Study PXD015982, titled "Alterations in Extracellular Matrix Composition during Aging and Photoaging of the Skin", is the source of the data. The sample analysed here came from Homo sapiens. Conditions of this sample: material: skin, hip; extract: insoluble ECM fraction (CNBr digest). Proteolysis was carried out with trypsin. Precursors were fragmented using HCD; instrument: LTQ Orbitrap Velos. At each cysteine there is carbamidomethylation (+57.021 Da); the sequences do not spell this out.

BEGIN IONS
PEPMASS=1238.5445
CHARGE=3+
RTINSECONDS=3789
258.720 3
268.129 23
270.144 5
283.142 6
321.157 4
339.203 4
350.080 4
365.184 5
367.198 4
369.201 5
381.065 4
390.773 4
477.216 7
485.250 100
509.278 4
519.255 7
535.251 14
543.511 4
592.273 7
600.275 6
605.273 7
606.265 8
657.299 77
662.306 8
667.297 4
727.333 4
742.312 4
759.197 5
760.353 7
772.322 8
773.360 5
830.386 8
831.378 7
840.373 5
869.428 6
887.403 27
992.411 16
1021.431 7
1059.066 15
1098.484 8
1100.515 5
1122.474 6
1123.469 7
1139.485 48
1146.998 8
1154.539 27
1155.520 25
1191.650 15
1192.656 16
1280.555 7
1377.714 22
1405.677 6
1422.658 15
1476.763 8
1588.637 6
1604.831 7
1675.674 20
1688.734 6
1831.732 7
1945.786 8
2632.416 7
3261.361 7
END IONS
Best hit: GPQGHQGPAGPP[Oxidation]GP[Oxidation]PGPPGP[Oxidation]PGVSGGGYDFGYDGDFYR - 20%; alternatively GPQGHQGPAGP[Oxidation]PGPP[Oxidation]GPPGP[Oxidation]PGVSGGGYDFGYDGDFYR - 20%; alternatively GPQGHQGPAGP[Oxidation]PGP[Oxidation]PGPPGPP[Oxidation]GVSGGGYDFGYDGDFYR - 20%; alternatively GPQGHQGPAGP[Oxidation]PGPPGPP[Oxidation]GP[Oxidation]PGVSGGGYDFGYDGDFYR - 5%; alternatively another sequence or form - 35%
The peaks do not settle the modification site.
Neutral mass: 3712.612 Da
Peak labels (first sequence):
268.129,internal-GPP[Oxidation]
283.142,b3
321.157,y2-17
365.184,internal-P[Oxidation]PGP
367.198,internal-P[Oxidation]PGV
477.216,b5
485.250,y3
519.255,internal-P[Oxidation]PGPPG
535.251,internal-PP[Oxidation]GP[Oxidation]PG
600.275,y4
605.273,b6
657.299,y5
662.306,b7
742.312,b8-17
772.322,y6
830.386,b9
887.403,b10
992.411,y8
1021.431,y19^2
1098.484,y21^2
1122.474,y9-17
1123.469,y9-17 13C
1139.485,y9
1146.998,y22^2
1154.539,b13
1280.555,y25^2
1588.637,y14
1675.674,y15
1688.734,b36^2
1831.732,y17